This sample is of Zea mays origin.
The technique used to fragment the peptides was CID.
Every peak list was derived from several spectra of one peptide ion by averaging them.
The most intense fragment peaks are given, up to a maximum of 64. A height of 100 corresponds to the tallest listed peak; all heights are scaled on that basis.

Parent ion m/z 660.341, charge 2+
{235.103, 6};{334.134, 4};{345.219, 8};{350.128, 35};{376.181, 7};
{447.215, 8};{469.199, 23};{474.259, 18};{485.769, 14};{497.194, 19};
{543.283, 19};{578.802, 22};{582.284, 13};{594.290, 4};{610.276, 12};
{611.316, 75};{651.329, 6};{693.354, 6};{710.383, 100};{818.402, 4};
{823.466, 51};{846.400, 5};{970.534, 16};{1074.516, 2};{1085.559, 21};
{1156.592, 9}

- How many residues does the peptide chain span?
  Peptide length = 11 residues.

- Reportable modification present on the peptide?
  No reportable modification.

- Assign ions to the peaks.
    235.10 b_2
  334.13 int(ADF)
  345.22 y_3
  350.13 b_3
  376.18 int(DFI)
  447.22 int(ADFI)
  469.20 a_4
  474.26 y_4
  485.77 y_8(2+)
  497.19 b_4
  543.28 y_9(2+)
  578.80 y_10(2+)
  582.28 a_5
  594.29 y_5-NH3
  610.28 b_5
  611.32 y_5
  651.33 precursor-H2O(2+)
  693.35 y_6-NH3
  710.38 y_6
  818.40 a_7
  823.47 y_7
  846.40 b_7
  970.53 y_8
  1074.52 b_9
  1085.56 y_9
  1156.59 y_10

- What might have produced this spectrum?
  YADFIVHEVAR
Estimated confidence: 99%
Next best: none found

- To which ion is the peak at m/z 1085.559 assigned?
  The ion y_9 accounts for m/z 1085.559: the last 9 residues (DFIVHEVAR), charge 1+.

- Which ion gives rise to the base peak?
  m/z 710.383: y_6, the last 6 residues (VHEVAR), charge 1+.

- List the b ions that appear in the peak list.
  b2, b3, b4, b5, b7 and b9.

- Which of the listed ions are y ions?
  y3, y4, y5, y6, y7, y8, y9 and y10.